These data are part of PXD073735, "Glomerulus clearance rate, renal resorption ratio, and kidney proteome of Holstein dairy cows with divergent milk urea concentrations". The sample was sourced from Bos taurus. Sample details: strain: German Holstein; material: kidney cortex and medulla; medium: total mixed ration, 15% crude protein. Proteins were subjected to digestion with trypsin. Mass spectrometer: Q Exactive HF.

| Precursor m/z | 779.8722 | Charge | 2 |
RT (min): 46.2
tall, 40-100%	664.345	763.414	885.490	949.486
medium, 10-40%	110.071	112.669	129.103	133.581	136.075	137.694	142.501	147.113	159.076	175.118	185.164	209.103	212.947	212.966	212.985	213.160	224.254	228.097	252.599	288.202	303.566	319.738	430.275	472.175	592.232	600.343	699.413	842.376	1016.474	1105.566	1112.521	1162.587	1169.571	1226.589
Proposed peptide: ASSSGGYWVSM(ox)AAIR - 99%
Monoisotopic mass: 1557.7246 Da
Precursor error: +3.4 ppm
Backbone bonds with an ion: 9 of 14
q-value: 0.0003
Protein match: Adipocyte plasma membrane-associated protein (APMAP, Q3T0E5)
Measured neutral mass: 1557.730 Da
Stretches of unproven order: A1-S2, G6-Y7, S10-M11
Assignments: 949.486 [y8]; 664.345 [y6]; 763.414 [y7]; 885.490 [y8-CH4SO]; 600.343 [y6-CH4SO]; 175.118 [y1]; 699.413 [y7-CH4SO]; 159.076 [b2]; 430.275 [y4]; 1169.571 [y10]; 136.075 [immonium Y]; 1226.589 [y11]; 228.097 [b3-H2O]; 288.202 [y2]; 592.232 [b7-H2O]